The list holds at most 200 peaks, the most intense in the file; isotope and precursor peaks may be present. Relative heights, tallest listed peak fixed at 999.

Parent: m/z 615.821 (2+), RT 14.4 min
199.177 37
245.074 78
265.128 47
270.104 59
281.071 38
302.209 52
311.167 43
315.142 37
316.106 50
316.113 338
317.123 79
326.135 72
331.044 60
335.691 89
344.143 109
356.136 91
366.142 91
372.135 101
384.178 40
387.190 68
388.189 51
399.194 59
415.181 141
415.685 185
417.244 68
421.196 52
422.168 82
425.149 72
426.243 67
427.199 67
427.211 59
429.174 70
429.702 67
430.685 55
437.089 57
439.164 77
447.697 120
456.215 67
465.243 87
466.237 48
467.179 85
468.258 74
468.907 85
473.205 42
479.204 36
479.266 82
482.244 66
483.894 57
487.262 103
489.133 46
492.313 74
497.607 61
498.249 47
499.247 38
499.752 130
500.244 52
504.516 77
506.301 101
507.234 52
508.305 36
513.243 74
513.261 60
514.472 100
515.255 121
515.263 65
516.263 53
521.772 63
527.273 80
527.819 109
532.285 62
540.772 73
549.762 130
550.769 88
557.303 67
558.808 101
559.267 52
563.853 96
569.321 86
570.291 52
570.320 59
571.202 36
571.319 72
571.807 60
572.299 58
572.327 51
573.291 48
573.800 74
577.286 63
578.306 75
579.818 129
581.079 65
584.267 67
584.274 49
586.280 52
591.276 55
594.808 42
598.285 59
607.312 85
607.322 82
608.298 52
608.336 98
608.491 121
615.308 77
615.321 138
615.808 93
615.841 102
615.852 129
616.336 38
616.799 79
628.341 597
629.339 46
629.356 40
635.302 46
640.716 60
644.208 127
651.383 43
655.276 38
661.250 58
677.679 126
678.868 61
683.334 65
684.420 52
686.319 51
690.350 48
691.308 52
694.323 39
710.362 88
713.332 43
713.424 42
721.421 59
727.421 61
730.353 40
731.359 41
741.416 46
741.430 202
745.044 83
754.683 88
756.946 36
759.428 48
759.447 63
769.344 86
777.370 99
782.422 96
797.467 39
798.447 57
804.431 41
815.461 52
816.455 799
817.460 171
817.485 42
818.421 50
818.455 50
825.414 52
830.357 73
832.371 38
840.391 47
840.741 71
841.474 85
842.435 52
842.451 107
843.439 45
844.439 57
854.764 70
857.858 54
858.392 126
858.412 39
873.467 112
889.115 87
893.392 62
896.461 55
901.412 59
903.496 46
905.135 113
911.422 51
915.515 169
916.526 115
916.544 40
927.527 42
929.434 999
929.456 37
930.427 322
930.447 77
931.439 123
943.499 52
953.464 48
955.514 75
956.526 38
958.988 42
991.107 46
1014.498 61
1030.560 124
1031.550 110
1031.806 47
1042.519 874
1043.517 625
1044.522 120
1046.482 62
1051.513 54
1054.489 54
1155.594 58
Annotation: {"302.21": "y_3 +IIG", "759.45": "y_8", "816.46": "y_9 +G", "915.52": "y_10 +V", "1030.56": "y_11 +D", "316.11": "b_3 +AED", "415.18": "b_4 +V", "858.39": "b_9", "429.70": "b_9^2", "929.43": "b_10 +A", "1042.52": "b_11 +I", "521.77": "b_11^2", "1155.59": "b_12 +I", "578.31": "b_12^2", "741.43": "y_8-H2O", "798.45": "y_9-H2O", "655.28": "b_7-H2O", "840.39": "b_9-H2O", "421.20": "b_9-NH3^2", "911.42": "b_10-H2O", "456.22": "b_10-H2O^2", "513.24": "b_11-NH3^2", "387.19": "a_4", "607.31": "p-NH3^2", "326.14": "int(EDV-H2O)", "344.14": "int(EDV)", "817.46": "y_9 13C", "916.53": "y_10 13C", "1043.52": "b_11 13C", "1044.52": "b_11 13C2"}
Likeliest peptide: AEDVGSNKGAIIG
Posterior probability: 99%
Mods: none
Bonds covered: 8 of 12
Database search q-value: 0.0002
Source protein: Amyloid-beta precursor protein (App, P12023)
Location: 692-704
Species: Mus musculus
Order not fixed by the main ion series: A1-E2, S6-G9

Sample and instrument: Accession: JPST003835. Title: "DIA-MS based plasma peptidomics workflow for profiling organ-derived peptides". Origin (species): Mus musculus. The sample: material: cerebellum; extract: endogenous peptide extract. Digestion protocol: none (no protease). What were the spectra measured on? timsTOF HT.